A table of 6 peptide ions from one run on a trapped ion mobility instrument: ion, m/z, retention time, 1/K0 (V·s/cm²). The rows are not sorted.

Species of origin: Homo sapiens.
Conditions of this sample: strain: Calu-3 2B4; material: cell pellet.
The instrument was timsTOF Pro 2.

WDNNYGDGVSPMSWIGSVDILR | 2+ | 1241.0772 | 56.0 min | 1.282
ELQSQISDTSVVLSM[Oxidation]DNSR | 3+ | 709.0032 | 38.7 min | 0.947
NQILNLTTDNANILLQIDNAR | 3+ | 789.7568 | 51.7 min | 1.019
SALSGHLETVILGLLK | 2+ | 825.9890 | 55.8 min | 1.092
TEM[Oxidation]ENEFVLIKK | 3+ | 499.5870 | 41.3 min | 0.771
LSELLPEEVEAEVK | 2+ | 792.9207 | 45.2 min | 1.044